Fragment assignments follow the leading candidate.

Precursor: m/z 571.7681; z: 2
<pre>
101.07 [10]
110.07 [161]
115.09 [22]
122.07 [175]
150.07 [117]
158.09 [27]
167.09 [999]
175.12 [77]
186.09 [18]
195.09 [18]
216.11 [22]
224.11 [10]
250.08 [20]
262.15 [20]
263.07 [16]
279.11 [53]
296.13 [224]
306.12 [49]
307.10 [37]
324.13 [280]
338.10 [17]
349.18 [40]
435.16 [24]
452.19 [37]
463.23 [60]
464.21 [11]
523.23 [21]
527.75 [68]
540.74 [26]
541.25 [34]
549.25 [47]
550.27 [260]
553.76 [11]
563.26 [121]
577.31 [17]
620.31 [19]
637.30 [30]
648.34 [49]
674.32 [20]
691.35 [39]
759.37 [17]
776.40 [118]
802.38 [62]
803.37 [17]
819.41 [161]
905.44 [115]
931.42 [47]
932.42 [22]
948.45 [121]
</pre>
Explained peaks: y_1 +R 175.12; y_2 +S 262.15; y_3 +S 349.18; y_4 +D 464.21; y_5 +R 620.31; y_6 +A 691.35; y_7 +Q 819.41; y_8 +E 948.45; b_1 +[Carbamidomethyl]-H 195.09; b_2 +E 324.13; b_3 +Q 452.19; b_4 +A 523.23; y_1-17 158.09; y_6-17 674.32; y_7-17 802.38; y_8-17 931.42; b_2-18 306.12; b_3-17 435.16; a_1 167.09; a_2 296.13; parent-17(2+) 563.26; imm. Q 101.07; imm. H 110.07
Proposed sequence: [Carbamidomethyl]-HEQARDSSR - fair, 80%; or H[Carbamidomethyl]EQARDSSR - speculative, 10%

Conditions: This sample is of Homo sapiens origin. The study evaluates tape stripping of the stratum corneum as a non-invasive way to profile the skin proteome in actinic keratosis. Tape strips from lesional and normal skin of five patients were analysed by label-free LC-MS/MS, each in two technical replicate injections. Recorded for this sample: material: skin stratum corneum (tape strip); clinical group: actinic keratosis lesion. The protease here was trypsin. The instrument was Q Exactive, and the fragmentation method was HCD.